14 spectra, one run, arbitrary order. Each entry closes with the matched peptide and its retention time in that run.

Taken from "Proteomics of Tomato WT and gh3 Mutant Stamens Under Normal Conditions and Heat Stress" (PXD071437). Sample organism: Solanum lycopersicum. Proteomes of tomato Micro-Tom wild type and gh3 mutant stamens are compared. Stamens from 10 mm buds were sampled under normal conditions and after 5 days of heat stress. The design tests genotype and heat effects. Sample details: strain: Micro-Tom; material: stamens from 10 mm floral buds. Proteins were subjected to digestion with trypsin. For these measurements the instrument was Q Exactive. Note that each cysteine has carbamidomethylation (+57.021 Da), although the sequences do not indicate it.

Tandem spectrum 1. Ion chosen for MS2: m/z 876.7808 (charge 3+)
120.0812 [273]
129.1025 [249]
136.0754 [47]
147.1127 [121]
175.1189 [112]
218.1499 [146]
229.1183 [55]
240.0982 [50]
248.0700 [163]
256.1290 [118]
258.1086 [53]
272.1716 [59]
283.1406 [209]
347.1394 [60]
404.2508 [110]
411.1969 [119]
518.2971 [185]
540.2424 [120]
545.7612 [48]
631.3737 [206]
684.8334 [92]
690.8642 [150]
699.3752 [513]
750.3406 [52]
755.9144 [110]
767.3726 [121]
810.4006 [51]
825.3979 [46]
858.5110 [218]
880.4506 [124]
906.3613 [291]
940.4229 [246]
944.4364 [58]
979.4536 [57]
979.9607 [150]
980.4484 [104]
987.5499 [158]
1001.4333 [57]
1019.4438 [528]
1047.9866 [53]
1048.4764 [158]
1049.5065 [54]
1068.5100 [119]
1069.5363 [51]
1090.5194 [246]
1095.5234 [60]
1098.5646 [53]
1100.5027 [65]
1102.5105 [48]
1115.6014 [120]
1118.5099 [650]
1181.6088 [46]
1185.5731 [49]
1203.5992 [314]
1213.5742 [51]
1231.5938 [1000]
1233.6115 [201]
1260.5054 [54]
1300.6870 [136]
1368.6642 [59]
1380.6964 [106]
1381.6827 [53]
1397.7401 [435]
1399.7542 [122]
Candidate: EQFDRDDLVLPGQQENLINSVAK, confident, 99%
Fragment matches:
1231.59 → b10
1118.51 → b9
1019.44 → b8
699.38 → y13 2+
1397.74 → y13
1203.60 → a10
906.36 → b7
120.08 → F immonium
129.10 → y1-H2O
1090.52 → a9
858.51 → y8
283.14 → int PGQ
631.37 → y6
518.30 → y5
987.55 → y9
690.86 → y13-NH3 2+
218.15 → y2
1300.69 → y12
147.11 → y1
1115.60 → y10
540.24 → int PGQQE
411.20 → int PGQQ
755.91 → y14 2+
404.25 → y4
684.83 → b12-NH3 2+
1100.50 → b9-H2O
1001.43 → b8-H2O
229.12 → int DL
258.11 → b2
1213.57 → b10-H2O
240.10 → b2-H2O
Apparently also in the isolation window: SCVWHAADFADGELKDETFCIR/3 at m/z 876.39, with y1 175.12, b2 248.07, b3 347.14, y6 825.40, y7 940.42, y8 1068.51, b11 1260.51
RT (min): 77.7

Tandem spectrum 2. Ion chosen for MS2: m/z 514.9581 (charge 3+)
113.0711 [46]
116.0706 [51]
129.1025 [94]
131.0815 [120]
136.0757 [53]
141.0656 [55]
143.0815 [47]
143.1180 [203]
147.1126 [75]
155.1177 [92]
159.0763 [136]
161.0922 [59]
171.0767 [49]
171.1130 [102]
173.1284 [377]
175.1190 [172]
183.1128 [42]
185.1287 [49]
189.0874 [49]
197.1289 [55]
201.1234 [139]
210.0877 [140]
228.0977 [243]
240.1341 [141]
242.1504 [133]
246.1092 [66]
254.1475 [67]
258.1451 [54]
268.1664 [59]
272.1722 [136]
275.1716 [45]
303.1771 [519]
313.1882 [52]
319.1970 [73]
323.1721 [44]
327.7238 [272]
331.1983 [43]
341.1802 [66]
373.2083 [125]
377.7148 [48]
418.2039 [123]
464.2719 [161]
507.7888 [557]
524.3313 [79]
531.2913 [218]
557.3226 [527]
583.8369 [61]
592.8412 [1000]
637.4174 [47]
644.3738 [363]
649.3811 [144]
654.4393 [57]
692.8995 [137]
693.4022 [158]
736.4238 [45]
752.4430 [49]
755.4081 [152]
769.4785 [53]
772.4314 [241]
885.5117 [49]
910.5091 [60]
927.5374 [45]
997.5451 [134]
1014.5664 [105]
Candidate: ASSIAVSGTDIIRPR, confident, 99%
Fragment matches:
592.84 → y11 2+
507.79 → y9 2+
557.32 → y10 2+
173.13 → int SI-CO
327.72 → y5 2+
228.10 → b3-H2O
143.12 → int AV-CO
175.12 → y1
464.27 → y8 2+
693.40 → y13 2+ M+1
649.38 → y12 2+
240.13 → int AVS-H2O
201.12 → int SI
692.90 → y13 2+
159.08 → b2
272.17 → y2
997.55 → y9-NH3
131.08 → a2
1014.57 → y9
171.11 → int AV
524.33 → y4-NH3
341.18 → b4-H2O
246.11 → b3
583.84 → y11-H2O 2+
910.51 → y8-NH3
654.44 → y5
141.07 → b2-H2O
258.15 → int AVS
752.44 → y6-NH3
185.13 → int IA
637.42 → y5-NH3
927.54 → y8
183.11 → int SI-H2O
RT (min): 54.6

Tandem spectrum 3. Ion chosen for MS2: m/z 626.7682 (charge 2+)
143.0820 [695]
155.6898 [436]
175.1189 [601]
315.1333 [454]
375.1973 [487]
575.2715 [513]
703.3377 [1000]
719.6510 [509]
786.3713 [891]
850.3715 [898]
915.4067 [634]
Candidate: AAMEM[+15.9949]QAEAER, confident, 99%
Fragment matches:
703.34 → y6
850.37 → y7
786.37 → y7-CH4SO
143.08 → b2
175.12 → y1
575.27 → y5
375.20 → y3
RT (min): 25.2

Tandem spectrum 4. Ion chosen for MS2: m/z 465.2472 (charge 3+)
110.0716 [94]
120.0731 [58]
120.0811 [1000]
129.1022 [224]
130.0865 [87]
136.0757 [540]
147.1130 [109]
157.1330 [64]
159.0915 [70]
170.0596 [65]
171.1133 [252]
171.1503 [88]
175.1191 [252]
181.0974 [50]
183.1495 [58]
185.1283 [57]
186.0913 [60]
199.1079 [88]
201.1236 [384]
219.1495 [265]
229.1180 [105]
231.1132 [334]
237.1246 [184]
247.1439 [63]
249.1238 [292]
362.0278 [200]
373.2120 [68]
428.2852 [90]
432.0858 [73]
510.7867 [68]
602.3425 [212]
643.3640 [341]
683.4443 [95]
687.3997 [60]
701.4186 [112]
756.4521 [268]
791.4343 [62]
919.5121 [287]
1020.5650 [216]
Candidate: EFPTYLGRPWK, confident, 99%
Fragment matches:
120.08 → F immonium
136.08 → Y immonium
643.36 → y5
249.12 → a2
919.51 → y7
756.45 → y6
171.11 → int LG
129.10 → y1-H2O
1020.57 → y8
147.11 → y1
199.11 → int PT
130.09 → y1-NH3
159.09 → W immonium
373.21 → y9 3+
510.79 → y8 2+
181.10 → int PT-H2O
RT (min): 68.0

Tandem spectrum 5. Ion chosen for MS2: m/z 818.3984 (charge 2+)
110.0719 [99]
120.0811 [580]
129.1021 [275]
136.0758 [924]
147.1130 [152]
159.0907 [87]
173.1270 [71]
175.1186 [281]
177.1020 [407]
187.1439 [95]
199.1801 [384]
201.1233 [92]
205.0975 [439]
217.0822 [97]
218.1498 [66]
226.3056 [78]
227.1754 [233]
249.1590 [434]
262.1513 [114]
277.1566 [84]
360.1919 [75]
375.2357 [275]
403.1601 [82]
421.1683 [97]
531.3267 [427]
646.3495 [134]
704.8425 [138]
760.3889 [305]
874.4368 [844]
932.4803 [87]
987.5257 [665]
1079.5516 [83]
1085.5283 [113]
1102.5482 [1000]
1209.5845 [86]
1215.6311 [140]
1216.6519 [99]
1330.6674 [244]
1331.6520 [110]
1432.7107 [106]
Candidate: GFTDLDLNNDGVLSR, confident, 99%
Fragment matches:
1102.55 → y10
874.44 → y8
987.53 → y9
120.08 → F immonium
205.10 → b2
531.33 → y5
177.10 → a2
760.39 → y7
175.12 → y1
375.24 → y3
1330.67 → y12
1215.63 → y11
646.35 → y6
262.15 → y2
1085.53 → y10-NH3
421.17 → b4
217.08 → int TD
201.12 → int LS
403.16 → b4-H2O
173.13 → int LS-CO
RT (min): 73.5

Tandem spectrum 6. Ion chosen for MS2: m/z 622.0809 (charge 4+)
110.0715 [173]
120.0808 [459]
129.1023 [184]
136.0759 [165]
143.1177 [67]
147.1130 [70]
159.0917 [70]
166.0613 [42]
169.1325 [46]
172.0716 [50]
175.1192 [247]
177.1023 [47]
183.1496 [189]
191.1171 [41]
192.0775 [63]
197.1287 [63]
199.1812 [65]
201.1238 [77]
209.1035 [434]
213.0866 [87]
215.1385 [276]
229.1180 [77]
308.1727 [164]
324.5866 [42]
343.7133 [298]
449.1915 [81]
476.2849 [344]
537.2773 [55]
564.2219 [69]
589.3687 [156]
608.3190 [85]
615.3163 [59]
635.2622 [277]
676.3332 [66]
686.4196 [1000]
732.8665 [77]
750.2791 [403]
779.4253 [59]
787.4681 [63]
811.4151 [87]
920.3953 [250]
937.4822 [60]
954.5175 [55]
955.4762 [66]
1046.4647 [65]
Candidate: AHVQTALTDKNGDFSITPISLTR, confident, 99%
Fragment matches:
686.42 → y6
120.08 → F immonium
209.10 → b2
476.28 → y4
343.71 → y6 2+
215.14 → int LT
175.12 → y1
110.07 → H immonium
308.17 → b3
589.37 → y5
608.32 → b6
201.12 → int SI
676.33 → b13 2+
197.13 → int LT-H2O
787.47 → y7
937.48 → b9
537.28 → b5
172.07 → int NG
RT (min): 72.4

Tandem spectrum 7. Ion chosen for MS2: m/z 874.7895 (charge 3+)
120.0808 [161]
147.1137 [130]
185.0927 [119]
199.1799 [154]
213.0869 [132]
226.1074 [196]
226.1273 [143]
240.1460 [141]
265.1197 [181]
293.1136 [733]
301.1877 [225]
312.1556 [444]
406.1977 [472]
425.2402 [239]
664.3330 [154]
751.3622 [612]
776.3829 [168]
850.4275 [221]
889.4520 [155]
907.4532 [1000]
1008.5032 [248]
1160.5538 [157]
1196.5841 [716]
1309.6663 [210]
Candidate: EYLIAEGLPDVIISTTGVSSFEGPK, confident, 98%
Fragment matches:
907.45 → y9
293.11 → b2
1196.58 → y12
751.36 → y7
406.20 → b3
312.16 → int PDV
1008.50 → y10
425.24 → int LPDV
301.19 → y3
850.43 → y8
1309.67 → y13
265.12 → a2
776.38 → b7
120.08 → F immonium
664.33 → y6
213.09 → int PD
147.11 → y1
185.09 → int PD-CO
RT (min): 108.2

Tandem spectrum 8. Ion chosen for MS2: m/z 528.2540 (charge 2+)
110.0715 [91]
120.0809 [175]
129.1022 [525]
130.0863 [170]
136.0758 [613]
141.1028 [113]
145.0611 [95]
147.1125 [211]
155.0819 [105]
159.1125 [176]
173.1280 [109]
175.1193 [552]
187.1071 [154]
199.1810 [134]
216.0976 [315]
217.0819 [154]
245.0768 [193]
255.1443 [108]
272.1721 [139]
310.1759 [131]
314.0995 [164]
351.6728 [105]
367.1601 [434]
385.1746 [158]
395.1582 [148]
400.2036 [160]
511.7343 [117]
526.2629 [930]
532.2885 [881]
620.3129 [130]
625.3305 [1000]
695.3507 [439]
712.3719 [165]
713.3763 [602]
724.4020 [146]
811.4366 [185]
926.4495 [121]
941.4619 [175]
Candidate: EDSVVSTYR, confident, 99%
Fragment matches:
625.33 → y5
526.26 → y4
136.08 → Y immonium
175.12 → y1
245.08 → b2
811.44 → y7
314.10 → b3-H2O
217.08 → a2
724.40 → y6
926.45 → y8
RT (min): 34.4

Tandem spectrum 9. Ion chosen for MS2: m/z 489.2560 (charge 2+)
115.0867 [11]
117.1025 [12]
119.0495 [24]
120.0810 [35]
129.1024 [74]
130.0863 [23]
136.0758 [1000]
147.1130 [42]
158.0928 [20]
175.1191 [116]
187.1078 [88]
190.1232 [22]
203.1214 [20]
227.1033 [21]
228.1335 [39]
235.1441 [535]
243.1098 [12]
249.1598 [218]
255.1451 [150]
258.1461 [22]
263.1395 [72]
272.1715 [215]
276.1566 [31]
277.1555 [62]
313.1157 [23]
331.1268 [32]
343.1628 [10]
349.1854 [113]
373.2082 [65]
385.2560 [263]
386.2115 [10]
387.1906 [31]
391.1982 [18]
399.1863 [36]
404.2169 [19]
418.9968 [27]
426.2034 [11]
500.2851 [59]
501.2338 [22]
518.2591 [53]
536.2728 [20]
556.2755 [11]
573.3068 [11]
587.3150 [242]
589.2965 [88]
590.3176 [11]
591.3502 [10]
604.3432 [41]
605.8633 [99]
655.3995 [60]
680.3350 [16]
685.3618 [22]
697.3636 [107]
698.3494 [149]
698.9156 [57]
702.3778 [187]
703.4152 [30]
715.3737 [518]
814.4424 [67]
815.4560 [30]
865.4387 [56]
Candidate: YVQSDIPR, confident, 99%
Fragment matches:
136.08 → Y immonium
235.14 → a2
715.37 → y6
385.26 → y3
587.32 → y5
272.17 → y2
255.15 → y2-NH3
698.35 → y6-NH3
175.12 → y1
349.19 → y6-H2O 2+
697.36 → y6-H2O
263.14 → b2
814.44 → y7
500.29 → y4
228.13 → int VQ
331.13 → int QSD
313.12 → int QSD-H2O
158.09 → y1-NH3
391.20 → b3
RT (min): 35.9

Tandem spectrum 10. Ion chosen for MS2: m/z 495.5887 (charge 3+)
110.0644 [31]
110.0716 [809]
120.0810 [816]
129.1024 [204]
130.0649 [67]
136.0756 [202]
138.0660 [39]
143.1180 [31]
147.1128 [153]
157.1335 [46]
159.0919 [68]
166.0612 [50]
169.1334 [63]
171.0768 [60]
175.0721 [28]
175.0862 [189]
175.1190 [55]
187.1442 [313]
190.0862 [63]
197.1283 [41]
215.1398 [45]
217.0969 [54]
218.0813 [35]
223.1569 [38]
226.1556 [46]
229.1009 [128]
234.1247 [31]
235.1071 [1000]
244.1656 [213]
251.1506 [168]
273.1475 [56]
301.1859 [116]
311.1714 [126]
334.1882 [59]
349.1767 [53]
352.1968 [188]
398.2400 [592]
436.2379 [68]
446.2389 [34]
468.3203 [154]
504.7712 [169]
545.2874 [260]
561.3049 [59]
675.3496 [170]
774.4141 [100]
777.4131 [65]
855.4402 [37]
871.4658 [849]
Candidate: DFTLHPVNYPGPK, confident, 99%
Fragment matches:
235.11 → a2
871.47 → y8
120.08 → F immonium
110.07 → H immonium
398.24 → y4
187.14 → int TL-CO
244.17 → y2
129.10 → y1-H2O
136.08 → Y immonium
352.20 → int TLH
675.35 → y6
504.77 → y9 2+
251.15 → int LH
147.11 → y1
311.17 → int PVN
301.19 → y3
774.41 → y7
436.24 → y8 2+
169.13 → int PV-CO
561.30 → y5
334.19 → int HPV
226.16 → y2-H2O
215.14 → int TL
197.13 → int PV
223.16 → int LH-CO
RT (min): 61.8

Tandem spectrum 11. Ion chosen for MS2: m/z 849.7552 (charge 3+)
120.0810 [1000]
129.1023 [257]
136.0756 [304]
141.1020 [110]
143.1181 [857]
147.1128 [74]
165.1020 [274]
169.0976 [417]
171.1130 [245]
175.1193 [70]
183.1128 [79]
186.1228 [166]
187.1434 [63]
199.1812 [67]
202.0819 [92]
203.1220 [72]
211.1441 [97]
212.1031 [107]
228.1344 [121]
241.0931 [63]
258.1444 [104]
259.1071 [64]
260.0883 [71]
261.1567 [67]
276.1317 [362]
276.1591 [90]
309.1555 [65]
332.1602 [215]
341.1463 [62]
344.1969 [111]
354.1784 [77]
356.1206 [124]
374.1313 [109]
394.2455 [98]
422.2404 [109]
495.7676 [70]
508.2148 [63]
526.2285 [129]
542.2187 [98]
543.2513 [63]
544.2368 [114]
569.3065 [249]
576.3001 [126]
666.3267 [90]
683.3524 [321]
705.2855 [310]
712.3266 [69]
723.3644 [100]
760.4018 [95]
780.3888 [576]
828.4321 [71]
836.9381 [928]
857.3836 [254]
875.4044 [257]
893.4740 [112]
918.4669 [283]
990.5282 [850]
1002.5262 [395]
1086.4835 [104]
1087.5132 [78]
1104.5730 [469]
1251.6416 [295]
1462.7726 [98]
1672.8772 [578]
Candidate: GLGGSGDPAYPGGPLFNPLGFGKDEK, confident, 99%
Fragment matches:
120.08 → F immonium
836.94 → y16 2+
143.12 → a2
990.53 → y9
1672.88 → y16
780.39 → y7
1104.57 → y10
169.10 → int PA
1002.53 → y19 2+
136.08 → Y immonium
1251.64 → y11
918.47 → y17 2+
129.10 → y1-H2O
857.38 → b10-H2O
569.31 → int PLFNP
171.11 → b2
332.16 → int PAY
186.12 → int GK
526.23 → b7-H2O
576.30 → y5
228.13 → b3
544.24 → b7
893.47 → y8
141.10 → int PA-CO
422.24 → int PGGPL
212.10 → int NP
258.14 → y2-H2O
1086.48 → b13
723.36 → y6
211.14 → int PL
202.08 → int GGS
276.16 → y2
354.18 → b5-H2O
147.11 → y1
828.43 → y16-NH3 2+
260.09 → int SGD
495.77 → y9 2+
712.33 → b9
309.16 → int PGGP
341.15 → int GDPA
RT (min): 88.1

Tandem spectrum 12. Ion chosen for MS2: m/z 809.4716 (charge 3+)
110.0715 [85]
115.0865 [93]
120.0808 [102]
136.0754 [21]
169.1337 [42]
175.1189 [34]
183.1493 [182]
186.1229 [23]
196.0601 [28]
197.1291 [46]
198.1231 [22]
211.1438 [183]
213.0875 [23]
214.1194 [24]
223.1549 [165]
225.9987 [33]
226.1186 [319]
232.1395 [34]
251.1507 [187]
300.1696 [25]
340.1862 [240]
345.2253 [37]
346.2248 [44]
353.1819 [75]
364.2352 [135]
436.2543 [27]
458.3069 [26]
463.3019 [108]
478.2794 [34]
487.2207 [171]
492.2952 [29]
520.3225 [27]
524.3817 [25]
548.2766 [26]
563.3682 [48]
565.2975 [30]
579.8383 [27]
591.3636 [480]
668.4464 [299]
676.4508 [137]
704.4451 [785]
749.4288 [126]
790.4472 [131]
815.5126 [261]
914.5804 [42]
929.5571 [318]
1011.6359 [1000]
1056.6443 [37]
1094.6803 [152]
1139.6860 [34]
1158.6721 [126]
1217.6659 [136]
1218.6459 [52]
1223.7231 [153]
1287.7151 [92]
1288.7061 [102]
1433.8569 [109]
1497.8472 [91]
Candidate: HIIVGAIPQPLEM[+15.9949]PVFPLILGR, confident, 99%
Fragment matches:
1011.64 → y9
704.45 → b7
591.36 → b6
226.12 → int PQ
929.56 → b9
668.45 → y6
815.51 → y7
340.19 → int PLE
251.15 → b2
211.14 → int IP
183.15 → int IP-CO
487.22 → int PLEM[+15.9949]
223.15 → a2
676.45 → a7
364.24 → b3
749.43 → y13 2+
1158.67 → y10
1433.86 → y13-CH4SO
463.30 → b4
120.08 → F immonium
1287.72 → y11
1497.85 → y13
110.07 → H immonium
563.37 → a6
197.13 → int PV
346.22 → b3-H2O
169.13 → int PV-CO
914.58 → y8
345.23 → y3
175.12 → y1
1139.69 → b11
232.14 → y2
565.30 → int PQPLE
520.32 → b5
436.25 → int IPQP
579.84 → y10 2+
458.31 → y4
198.12 → int PQ-CO
RT (min): 106.4

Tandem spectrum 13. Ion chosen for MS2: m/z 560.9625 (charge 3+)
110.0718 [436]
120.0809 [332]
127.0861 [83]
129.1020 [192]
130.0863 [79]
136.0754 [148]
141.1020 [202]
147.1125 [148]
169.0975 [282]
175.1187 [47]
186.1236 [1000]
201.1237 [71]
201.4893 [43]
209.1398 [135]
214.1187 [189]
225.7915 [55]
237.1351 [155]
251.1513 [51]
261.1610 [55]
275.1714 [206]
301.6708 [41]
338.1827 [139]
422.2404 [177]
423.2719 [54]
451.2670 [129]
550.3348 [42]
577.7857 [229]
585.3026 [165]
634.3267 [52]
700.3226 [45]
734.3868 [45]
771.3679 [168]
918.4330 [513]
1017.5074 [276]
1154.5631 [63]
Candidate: NVLSLHVFADYFGAK, confident, 99%
Fragment matches:
186.12 → a2
918.43 → y8
110.07 → H immonium
120.08 → F immonium
1017.51 → y9
577.79 → y10 2+
275.17 → y3
129.10 → y1-H2O
214.12 → b2
422.24 → y4
771.37 → y7
585.30 → y5
237.14 → int HV
136.08 → Y immonium
147.11 → y1
338.18 → int SLH
209.14 → int HV-CO
451.27 → int LSLH
130.09 → y1-NH3
201.12 → y2-NH3
1154.56 → y10
634.33 → y11 2+
251.15 → int LH
734.39 → y13 2+
RT (min): 92.1

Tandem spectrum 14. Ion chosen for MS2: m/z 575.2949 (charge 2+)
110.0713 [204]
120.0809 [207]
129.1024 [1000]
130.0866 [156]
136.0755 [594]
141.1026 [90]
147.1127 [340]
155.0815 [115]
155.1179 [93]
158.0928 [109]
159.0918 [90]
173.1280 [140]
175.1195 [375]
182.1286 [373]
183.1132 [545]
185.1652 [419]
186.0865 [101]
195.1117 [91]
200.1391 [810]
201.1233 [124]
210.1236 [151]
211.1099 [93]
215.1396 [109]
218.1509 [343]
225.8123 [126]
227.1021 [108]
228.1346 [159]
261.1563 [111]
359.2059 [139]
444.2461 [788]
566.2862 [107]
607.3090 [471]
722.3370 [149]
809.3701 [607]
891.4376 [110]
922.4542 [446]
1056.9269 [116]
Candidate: QVLSDYPEAK, confident, 99%
Fragment matches:
129.10 → y1-H2O
200.14 → a2
444.25 → y4
809.37 → y7
136.08 → Y immonium
607.31 → y5
922.45 → y8
218.15 → y2
147.11 → y1
228.13 → b2
130.09 → y1-NH3
210.12 → b2-H2O
722.34 → y6
201.12 → y2-NH3
227.10 → int PE
566.29 → prec-H2O 2+
211.11 → b2-NH3
RT (min): 41.0